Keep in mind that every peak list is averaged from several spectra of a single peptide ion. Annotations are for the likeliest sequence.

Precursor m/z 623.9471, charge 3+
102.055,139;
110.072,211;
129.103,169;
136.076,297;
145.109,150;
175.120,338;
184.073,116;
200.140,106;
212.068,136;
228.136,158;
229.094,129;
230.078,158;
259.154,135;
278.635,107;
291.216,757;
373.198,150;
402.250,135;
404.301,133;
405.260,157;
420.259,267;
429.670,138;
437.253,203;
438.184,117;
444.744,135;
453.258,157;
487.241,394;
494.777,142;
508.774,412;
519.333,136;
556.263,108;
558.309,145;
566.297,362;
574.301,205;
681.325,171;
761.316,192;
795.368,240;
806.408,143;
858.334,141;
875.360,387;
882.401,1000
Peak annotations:
- y1 +R, 175.120
- y3 +YV, 437.253
- y4 +E, 566.297
- y5 +D, 681.325
- y6 +N, 795.368
- y7 +S, 882.401
- b1 +[+144.1021]-N, 259.154
- b2 +N, 373.198
- b3 +N, 487.241
- b5 +C[+57.0215]N, 761.316
- b6 +N, 875.360
- b6-NH3, 858.334
- int. NI-CO, 200.140
- int. NI, 228.136
- int. NN, 229.094
- int. ND, 230.078
- E immonium, 102.055
- Y immonium, 136.076
- cleaved tag, 145.109
Hits: {"[+144.1021]-NNNC[+57.0215]NNISNDEYVR": 0.99}
Mods: an iTRAQ 4-plex tag on the N-terminus and carbamidomethylation on C4 | Intensity explained: 55% | Cleavages seen: 11 of 13 | Order not fixed by the main ion series: C4-N5, Y12-V13

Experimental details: Origin (species): Plasmodium falciparum. Frag. method: HCD.